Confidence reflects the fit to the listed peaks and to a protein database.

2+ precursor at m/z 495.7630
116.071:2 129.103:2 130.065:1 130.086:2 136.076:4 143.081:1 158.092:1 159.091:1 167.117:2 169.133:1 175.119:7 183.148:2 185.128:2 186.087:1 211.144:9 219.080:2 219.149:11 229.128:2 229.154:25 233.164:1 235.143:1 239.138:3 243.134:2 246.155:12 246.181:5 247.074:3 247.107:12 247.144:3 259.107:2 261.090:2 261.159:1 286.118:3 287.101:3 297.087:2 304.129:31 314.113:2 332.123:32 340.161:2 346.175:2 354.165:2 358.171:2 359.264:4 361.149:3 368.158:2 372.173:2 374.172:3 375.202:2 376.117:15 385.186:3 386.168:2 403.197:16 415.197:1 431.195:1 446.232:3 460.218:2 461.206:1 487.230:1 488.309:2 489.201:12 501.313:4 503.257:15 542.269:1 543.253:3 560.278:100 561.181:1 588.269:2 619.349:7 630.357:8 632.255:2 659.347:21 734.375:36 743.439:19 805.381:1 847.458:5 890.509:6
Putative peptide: [+42.0106]-TIDMELVK (prob. 85%); or something else (prob. 15%)
Mods: acetylation on the N-terminus
Precursor mass error: +1.1 ppm
Share of listed intensity explained: 19%
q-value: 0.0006
Stretches of unproven order: V7-K8
Annotation: 246.18 (y2); 359.26 (y3); 488.31 (y4); 619.35 (y5); 734.38 (y6); 847.46 (y7); 372.17 (b3); 632.26 (b5); 129.10 (y1-H2O); 130.09 (y1-NH3); 239.14 (b2-H2O); 354.17 (b3-H2O); 116.07 (a1); 229.15 (a2)

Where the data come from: Organism(s): Mus musculus. Conditions of this sample: strain: HEK293T; material: immunoprecipitate from cells. Peptides were produced with trypsin as the protease. How were the spectra acquired? On Orbitrap Fusion Lumos, using HCD.